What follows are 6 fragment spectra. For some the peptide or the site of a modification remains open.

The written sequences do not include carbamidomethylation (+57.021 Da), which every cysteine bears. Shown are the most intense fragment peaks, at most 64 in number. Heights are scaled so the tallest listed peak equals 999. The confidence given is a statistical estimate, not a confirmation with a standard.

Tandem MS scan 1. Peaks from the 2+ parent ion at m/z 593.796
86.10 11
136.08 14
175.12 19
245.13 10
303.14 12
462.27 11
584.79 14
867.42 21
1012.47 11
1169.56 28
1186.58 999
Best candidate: YREFESISR
Assignment confidence: 90%
Also possible: nothing close
Cleavages seen: 3 of 8
Ions assigned: Imm-L/I 86.10 | Imm-Y 136.08 | y1 175.12 | y2-NH3 245.13 | b2-NH3 303.14 | y4 462.27 | p-H2O(2+) 584.79 | y7 867.42 | b8 1012.47 | p 1186.58

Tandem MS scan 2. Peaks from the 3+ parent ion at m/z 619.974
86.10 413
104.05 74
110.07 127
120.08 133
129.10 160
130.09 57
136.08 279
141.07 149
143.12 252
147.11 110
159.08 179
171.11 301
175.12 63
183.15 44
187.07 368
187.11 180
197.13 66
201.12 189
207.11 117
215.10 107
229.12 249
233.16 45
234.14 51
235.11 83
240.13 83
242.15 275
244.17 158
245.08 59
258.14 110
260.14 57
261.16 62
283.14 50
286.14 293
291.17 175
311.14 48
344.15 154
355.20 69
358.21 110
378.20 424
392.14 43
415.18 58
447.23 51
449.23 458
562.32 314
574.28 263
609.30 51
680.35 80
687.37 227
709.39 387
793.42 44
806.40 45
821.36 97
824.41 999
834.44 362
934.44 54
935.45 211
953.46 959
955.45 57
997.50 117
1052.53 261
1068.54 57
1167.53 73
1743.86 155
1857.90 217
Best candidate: [Gln->pyro-Glu]-QVVHVDCIMLAHNPGGK
Assignment confidence: 99%
Also possible: nothing close
Cleavages seen: 10 of 16
Ions assigned: Imm-L/I 86.10 | Imm-M 104.05 | Imm-H 110.07 | y1-H2O 129.10 | y1-NH3 130.09 | y1 147.11 | y2-NH3 187.11 | y3 261.16 | y4 358.21 | b4 447.23 | y6 609.30 | y7 680.35 | y8 793.42 | b7 821.36 | y15(2+) 824.41 | b8 934.44 | p 1857.90

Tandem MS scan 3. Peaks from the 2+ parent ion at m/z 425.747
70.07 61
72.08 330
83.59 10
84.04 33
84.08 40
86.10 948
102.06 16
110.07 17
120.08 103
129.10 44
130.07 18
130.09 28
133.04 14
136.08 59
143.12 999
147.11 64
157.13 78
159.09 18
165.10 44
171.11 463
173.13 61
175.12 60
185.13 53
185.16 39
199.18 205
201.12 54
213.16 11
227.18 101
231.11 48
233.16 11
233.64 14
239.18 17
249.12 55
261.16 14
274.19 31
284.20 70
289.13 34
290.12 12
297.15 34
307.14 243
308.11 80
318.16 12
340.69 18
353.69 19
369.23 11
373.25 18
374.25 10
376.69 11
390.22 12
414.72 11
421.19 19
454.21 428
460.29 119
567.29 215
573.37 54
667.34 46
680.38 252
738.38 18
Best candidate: AVLIFCK
Assignment confidence: 50%
Also possible: AVIIFCK, probability 50%
These differ only by I and L, which have the same mass.
Ions assigned for the leading candidate: Imm-V 72.08 | Imm-K-NH3 84.08 | Imm-L/I 86.10 | Imm-F 120.08 | y1-H2O 129.10 | y1-NH3 130.09 | Imm-C(cam) 133.04 | a2 143.12 | y1 147.11 | b2 171.11 | internal VL-CO 185.16 | internal LI-CO 199.18 | internal VL 213.16 | internal LI 227.18 | internal IF-CO 233.16 | internal IF 261.16 | b3 284.20 | y2-H2O 289.13 | y2-NH3 290.12 | y2 307.14 | internal FC 308.11 | y5(2+) 340.69 | internal LIF 374.25 | internal IFC 421.19 | y3 454.21 | y4 567.29 | y5 680.38

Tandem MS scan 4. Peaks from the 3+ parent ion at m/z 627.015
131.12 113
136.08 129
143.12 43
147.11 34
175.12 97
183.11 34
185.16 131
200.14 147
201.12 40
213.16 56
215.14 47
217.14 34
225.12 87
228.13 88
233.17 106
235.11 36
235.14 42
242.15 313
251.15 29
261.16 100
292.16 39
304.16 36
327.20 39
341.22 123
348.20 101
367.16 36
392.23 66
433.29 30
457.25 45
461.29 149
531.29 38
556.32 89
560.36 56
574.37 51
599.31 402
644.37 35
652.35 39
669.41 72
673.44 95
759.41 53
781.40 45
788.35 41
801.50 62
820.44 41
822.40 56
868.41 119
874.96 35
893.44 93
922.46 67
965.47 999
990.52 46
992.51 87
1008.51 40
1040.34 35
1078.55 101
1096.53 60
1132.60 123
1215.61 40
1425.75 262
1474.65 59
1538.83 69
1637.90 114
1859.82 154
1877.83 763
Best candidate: IQVIPLHLPPGDPTPER
Assignment confidence: 90%
Also possible: nothing close
Cleavages seen: 10 of 16
Ions assigned: y1 175.12 | internal VI-CO 185.16 | internal QV-CO 200.14 | internal VI 213.16 | b2-NH3 225.12 | internal QV 228.13 | b2 242.15 | internal LH 251.15 | y2 304.16 | b3 341.22 | internal PLH 348.20 | internal PPGD 367.16 | internal IPLH 461.29 | y5 599.31 | b7 801.50 | y8 868.41 | y16-NH3(2+) 874.96 | y9 965.47 | y10 1078.55 | y11 1215.61 | y13 1425.75 | y14 1538.83 | y15 1637.90

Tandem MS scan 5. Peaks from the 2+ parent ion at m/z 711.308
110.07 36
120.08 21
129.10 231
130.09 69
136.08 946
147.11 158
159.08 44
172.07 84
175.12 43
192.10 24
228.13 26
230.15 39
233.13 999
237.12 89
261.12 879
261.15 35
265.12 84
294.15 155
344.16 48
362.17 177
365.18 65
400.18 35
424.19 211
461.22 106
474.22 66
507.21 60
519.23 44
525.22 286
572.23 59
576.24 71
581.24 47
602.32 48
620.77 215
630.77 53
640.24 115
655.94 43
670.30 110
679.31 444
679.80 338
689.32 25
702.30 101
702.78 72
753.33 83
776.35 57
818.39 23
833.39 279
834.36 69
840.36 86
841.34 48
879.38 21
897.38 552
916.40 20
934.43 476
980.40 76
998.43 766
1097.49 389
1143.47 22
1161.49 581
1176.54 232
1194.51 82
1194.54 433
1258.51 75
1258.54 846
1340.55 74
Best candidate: YPYTGSLDCAM[Oxidation]K
Assignment confidence: 99%
Also possible: nothing close
Cleavages seen: 9 of 11
Ions assigned: y1-H2O 129.10 | y1-NH3 130.09 | Imm-Y 136.08 | y1 147.11 | internal TG 159.08 | y2-CH4SO 230.15 | a2 233.13 | internal YT-CO 237.12 | b2 261.12 | internal YT 265.12 | y2 294.15 | internal PYT-H2O 344.16 | internal PYT 362.17 | y3 365.18 | b3 424.19 | y4-CH4SO 461.22 | y11-H2O(2+) 620.77 | y5 640.24 | p-CH4SO(2+) 679.31 | y6-CH4SO 689.32 | p-H2O(2+) 702.30 | y6 753.33 | y8-CH4SO 833.39 | y7 840.36 | y9-CH4SO 934.43 | y9 998.43 | y10-CH4SO 1097.49 | y10-H2O 1143.47 | y10 1161.49 | y11-CH4SO 1194.54 | y11 1258.54

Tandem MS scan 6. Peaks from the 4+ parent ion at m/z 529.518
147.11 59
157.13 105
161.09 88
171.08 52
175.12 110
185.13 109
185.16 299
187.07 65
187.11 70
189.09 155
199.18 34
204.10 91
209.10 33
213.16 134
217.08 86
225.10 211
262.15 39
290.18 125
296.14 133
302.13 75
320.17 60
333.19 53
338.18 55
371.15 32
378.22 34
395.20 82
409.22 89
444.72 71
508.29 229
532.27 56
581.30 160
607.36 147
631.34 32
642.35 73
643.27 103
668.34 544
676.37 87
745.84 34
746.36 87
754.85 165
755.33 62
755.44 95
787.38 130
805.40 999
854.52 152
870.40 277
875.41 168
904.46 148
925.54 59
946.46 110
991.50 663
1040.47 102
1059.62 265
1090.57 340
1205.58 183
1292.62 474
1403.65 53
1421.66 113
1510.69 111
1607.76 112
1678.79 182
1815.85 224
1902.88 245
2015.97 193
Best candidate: VLSHAVSESDVSVHSTFASR
Assignment confidence: 99%
Also possible: nothing close
Cleavages seen: 18 of 19
Ions assigned: internal ST-CO 161.09 | internal ST-H2O 171.08 | y1 175.12 | a2 185.16 | internal VS 187.11 | internal ST 189.09 | internal HA 209.10 | b2 213.16 | internal SE 217.08 | internal SH 225.10 | y2 262.15 | internal SHA 296.14 | internal SDV 302.13 | internal LSH-H2O 320.17 | y3 333.19 | internal LSH 338.18 | internal SHAV 395.20 | internal LSHA 409.22 | b5 508.29 | y5 581.30 | b6 607.36 | y6 668.34 | b7-H2O 676.37 | y14-H2O(2+) 745.84 | y14(2+) 754.85 | y7-H2O 787.38 | y7 805.40 | y8 904.46 | y9 991.50 | y10 1090.57 | y11 1205.58 | y12 1292.62 | y13-H2O 1403.65 | y13 1421.66 | y15 1607.76 | y16 1678.79 | y17 1815.85 | y18 1902.88 | y19 2015.97

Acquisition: Taxon: Arabidopsis thaliana. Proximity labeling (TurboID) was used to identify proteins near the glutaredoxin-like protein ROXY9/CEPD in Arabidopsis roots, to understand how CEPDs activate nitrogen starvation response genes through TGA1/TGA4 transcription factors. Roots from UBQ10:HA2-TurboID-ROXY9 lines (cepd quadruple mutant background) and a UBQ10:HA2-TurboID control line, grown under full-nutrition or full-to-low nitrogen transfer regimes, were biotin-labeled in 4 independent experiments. Roots labeled with 150 µM biotin for 1 h; streptavidin bead enrichment of biotinylated proteins, SDS-PAGE in-gel trypsin digest, C18 StageTip cleanup; nanoLC-MS/MS on Q Exactive HF, DDA top10 HCD. Digestion protease: trypsin. The measurements were made on Q Exactive HF. Fragment peaks have been charge-reduced to 1+ wherever their charge could be determined.